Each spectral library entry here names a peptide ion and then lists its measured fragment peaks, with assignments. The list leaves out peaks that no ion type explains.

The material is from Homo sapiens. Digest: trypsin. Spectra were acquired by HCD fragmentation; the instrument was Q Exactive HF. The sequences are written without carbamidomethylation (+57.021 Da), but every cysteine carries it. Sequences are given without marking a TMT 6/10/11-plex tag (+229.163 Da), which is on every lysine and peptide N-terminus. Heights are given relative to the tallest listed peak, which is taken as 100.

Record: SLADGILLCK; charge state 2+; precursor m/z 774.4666
mz=1118.642 int=7 y8+
mz=1047.608 int=7 y7+
mz=1012.624 int=9 b8+
mz=932.580 int=25 y6+
mz=899.540 int=24 b7+
mz=875.559 int=4 y5+
mz=786.456 int=39 b6+
mz=762.475 int=23 y4+
mz=758.461 int=22 a6+
mz=673.372 int=41 b5+
mz=649.391 int=25 y3+
mz=616.350 int=55 b4+
mz=536.307 int=32 y2+
mz=501.323 int=13 b3+
mz=473.329 int=6 a3+
mz=430.286 int=27 b2+
mz=402.291 int=12 a2+
mz=376.276 int=29 y1+
mz=357.177 int=4 int LADG
mz=317.202 int=40 b1+
mz=289.207 int=13 a1+
mz=286.140 int=5 int DGI
mz=230.170 int=100 cleaved tag
ID confidence: 99%